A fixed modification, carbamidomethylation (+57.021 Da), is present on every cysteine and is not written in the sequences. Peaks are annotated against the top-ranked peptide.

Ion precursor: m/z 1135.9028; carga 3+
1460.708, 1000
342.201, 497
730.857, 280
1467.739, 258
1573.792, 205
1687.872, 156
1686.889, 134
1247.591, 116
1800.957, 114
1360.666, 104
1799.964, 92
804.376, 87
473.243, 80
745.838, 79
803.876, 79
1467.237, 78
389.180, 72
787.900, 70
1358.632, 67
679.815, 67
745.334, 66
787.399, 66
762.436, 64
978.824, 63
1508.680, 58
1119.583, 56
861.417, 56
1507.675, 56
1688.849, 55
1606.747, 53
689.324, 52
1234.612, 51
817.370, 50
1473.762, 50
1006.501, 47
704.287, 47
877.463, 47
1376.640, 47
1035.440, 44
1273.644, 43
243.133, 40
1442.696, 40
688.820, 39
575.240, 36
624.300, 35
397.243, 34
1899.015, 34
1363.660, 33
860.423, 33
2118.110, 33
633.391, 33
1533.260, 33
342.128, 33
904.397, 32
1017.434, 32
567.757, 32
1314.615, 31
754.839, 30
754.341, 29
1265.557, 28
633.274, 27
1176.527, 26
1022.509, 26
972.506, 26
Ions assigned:
ion	m/z
y(6)	633.391
y(7)	762.436
y(8)	877.463
y(9)	1006.501
y(10)	1119.583
y(11)	1234.612
y(12)	1363.660
y(13)	1460.708
y(13)(2+)	730.857
y(14)	1573.792
y(14)(2+)	787.399
y(15)	1686.889
y(16)	1799.964
y(17)	1899.015
y(26)(2+)	1467.237
b(3)	342.201
b(4)	473.243
b(7)	861.417
b(10)	1176.527
b(12)	1376.640
b(13)	1507.675
b(14)	1606.747
y(13)-H2O	1442.696
b(12)-H2O	1358.632
internal-LE	243.133
internal-PED	342.128
internal-PYQ	389.180
internal-PYQGEE	704.287
y(14)(2+)+i	787.900
y(26)(2+)+i	1467.739
b(13)+i	1508.680
y(16)+i	1800.957
Hits:
#1 VLEMPYQGEELSMVILLPEDIEDESTGLKK	almost certain, 99%
Modified residues: none
Monoisotopic mass: 3404.6983 Da
Precursor error: -3.4 ppm
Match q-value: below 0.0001
From protein: Leukocyte elastase inhibitor (Serpinb1, G3GWX6)
Species: Cricetulus griseus
Observed mass: 3404.687 Da
Order taken from the database: V1-E3, P5-Q7, G8-E10, L11-S12, S25-K30

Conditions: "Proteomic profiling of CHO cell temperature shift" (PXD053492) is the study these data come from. The sample analysed here came from Cricetulus griseus. The sample: strain: CHO-K1 (monoclonal antibody producing); material: cells; medium: SFM-II; treatment: temperature shift to 31 °C. Enzyme: trypsin. The mass spectrometer used was Orbitrap Eclipse, with HCD as the fragmentation method.